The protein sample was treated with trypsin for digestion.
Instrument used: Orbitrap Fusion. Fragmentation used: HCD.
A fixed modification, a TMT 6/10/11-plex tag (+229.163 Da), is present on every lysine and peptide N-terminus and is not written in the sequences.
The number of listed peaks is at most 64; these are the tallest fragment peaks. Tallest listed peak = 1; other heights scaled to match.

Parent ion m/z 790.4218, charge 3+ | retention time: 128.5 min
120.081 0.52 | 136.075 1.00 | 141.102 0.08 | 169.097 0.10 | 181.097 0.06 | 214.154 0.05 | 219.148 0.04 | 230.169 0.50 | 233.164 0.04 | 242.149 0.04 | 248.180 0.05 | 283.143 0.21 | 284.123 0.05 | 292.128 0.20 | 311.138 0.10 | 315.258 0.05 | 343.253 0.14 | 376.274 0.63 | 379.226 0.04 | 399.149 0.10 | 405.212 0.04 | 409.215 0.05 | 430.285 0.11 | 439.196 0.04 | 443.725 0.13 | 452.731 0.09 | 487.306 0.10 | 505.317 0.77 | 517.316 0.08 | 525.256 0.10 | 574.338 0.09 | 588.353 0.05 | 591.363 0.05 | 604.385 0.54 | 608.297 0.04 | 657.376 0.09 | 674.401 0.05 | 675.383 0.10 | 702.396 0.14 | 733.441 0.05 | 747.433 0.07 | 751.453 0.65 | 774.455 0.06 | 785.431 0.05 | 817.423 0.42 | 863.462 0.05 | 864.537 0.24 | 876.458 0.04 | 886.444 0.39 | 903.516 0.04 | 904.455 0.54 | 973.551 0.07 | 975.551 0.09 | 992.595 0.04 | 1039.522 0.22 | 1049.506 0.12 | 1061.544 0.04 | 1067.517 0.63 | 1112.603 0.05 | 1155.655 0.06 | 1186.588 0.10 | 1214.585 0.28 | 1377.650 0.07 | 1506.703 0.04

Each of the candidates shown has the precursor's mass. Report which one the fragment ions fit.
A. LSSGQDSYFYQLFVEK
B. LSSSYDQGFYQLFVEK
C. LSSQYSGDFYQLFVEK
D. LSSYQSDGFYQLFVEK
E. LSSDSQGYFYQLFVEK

A
The b and y ions that match come to 17 for A, 13 for B, 13 for C, 13 for D and 14 for E.

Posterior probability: 99%
Identified fragments: F immonium 120.081, Y immonium 136.075, int(QL-CO) 214.154, whole tag 230.169, int(QL) 242.149, int(YF-CO) 283.143, int(YQ) 292.128, int(YF) 311.138, a1 315.258, b1 343.253, y1 376.274, int(YQL) 405.212, b2 430.285, int(FYQ) 439.196, y2-H2O 487.306, y2 505.317, b3 517.316, b4 574.338, y3 604.385, a5 674.401, b5 702.396, y4-H2O 733.441, y4 751.453, b6 817.423, y5 864.537, a7 876.458, b7-H2O 886.444, b7 904.455, y6 992.595, a8 1039.522, b8-H2O 1049.506, b8 1067.517, y7 1155.655, a9 1186.588, b9 1214.585, b10 1377.650